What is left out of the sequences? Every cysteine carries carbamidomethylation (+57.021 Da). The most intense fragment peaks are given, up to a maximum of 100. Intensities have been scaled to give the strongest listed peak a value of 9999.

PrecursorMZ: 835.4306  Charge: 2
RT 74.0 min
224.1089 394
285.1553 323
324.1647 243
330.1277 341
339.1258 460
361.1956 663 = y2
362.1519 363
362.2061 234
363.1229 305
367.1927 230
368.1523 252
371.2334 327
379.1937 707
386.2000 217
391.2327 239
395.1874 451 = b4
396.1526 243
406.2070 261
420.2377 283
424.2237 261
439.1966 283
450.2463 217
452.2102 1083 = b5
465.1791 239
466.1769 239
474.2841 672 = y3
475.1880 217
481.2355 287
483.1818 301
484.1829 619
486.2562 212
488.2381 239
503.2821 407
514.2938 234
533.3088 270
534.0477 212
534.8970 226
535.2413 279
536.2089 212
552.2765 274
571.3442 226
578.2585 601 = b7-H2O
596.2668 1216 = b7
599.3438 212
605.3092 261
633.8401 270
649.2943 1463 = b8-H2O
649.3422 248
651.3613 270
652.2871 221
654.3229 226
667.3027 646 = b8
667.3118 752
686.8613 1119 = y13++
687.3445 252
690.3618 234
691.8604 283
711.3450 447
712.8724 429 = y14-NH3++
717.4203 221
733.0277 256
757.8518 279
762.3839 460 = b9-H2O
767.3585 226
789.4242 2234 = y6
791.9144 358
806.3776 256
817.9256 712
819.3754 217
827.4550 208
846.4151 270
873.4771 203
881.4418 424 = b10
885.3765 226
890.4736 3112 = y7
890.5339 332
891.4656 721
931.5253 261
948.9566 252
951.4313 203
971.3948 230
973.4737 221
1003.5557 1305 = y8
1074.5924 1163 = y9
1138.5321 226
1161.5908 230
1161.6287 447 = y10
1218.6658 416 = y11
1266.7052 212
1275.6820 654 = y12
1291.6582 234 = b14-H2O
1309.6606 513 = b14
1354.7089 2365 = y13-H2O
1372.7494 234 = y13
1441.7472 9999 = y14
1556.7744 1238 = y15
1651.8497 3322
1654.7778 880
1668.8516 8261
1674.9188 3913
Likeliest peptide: IDS[Dehydrated]PGGSALTSDLIWR (confidence 70%); alternatively ID[Dehydrated]SPGGSALTSDLIWR (confidence 20%)
Too few site-determining ions to place the modification firmly.
Observed mass: 1668.847 Da

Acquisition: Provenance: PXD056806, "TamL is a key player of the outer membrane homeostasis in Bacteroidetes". Origin (species): Flavobacterium johnsoniae. Recorded for this sample: medium: CYE medium. Proteolysis: trypsin. Measured on timsTOF Pro.